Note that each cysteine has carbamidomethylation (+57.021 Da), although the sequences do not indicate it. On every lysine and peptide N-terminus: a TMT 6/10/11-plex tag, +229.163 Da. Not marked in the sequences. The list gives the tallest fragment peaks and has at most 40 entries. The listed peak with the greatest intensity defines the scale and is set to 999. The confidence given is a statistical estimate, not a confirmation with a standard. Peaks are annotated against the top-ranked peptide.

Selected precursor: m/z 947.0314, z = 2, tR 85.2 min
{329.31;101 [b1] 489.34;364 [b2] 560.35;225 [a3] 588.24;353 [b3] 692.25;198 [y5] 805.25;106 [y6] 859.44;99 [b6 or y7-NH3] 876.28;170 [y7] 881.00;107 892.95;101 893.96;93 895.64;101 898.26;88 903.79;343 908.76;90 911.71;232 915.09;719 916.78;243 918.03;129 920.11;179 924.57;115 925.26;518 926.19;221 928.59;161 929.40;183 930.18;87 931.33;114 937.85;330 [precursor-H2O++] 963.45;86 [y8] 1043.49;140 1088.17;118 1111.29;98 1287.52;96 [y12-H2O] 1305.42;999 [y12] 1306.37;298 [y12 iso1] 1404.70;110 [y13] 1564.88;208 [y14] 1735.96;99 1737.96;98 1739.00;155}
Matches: {"VCVPSSASALGTASK": "99%"}
Formula: C75[13C]8H143N19[15N]2O26S | Monoisotopic mass: 1892.0443 Da | Error: +2.1 ppm | Backbone bonds with an ion: 7 of 14 | Species: Homo sapiens | Order not fixed by the main ion series: P4-A7, G11-K15

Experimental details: The sample material stems from Homo sapiens. Sample details: run type: fraction series; material: hiPSC-derived pancreatic endocrine cells and adult pancreatic islets (mixed in TMT pool); extract: basic pH reversed-phase peptide fraction. The proteins underwent trypsin digestion. Fragment spectra were generated by CID and measured on Orbitrap Fusion. Fragments were measured at unit resolution, so match them within 0.5 m/z.